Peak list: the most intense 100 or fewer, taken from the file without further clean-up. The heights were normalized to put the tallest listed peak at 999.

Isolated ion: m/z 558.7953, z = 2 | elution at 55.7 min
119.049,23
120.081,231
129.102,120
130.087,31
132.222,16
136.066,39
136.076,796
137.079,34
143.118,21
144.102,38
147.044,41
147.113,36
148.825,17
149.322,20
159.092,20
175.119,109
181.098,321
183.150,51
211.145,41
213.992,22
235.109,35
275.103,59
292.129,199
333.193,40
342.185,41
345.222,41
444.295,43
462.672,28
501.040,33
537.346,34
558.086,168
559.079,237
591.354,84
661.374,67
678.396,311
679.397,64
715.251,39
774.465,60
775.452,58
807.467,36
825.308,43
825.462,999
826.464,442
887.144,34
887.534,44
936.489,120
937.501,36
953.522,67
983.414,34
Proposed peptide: YQFSFVGLR
Confidence: confident, 99%
Modifications: none
Theoretical neutral mass: 1115.5764 Da
Matched intensity: 68%
Backbone bonds with an ion: 7 of 8
Neutral mass: 1115.576 Da
Order not fixed by the main ion series: G7-L8
Identified fragments:
y1: 175.119
y3: 345.222
y4: 444.295
y5: 591.354
y6: 678.396
y7: 825.462
y8: 953.522
b2: 292.129
y6-NH3: 661.374
y8-NH3: 936.489
b2-NH3: 275.103
internal FS: 235.109
F immonium: 120.081
Y immonium: 136.076
Y immonium iso1: 137.079
y6 iso1: 679.397
y7 iso1: 826.464
y8-NH3 iso1: 937.501

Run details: The sample analysed here came from Homo sapiens. These are HCD spectra.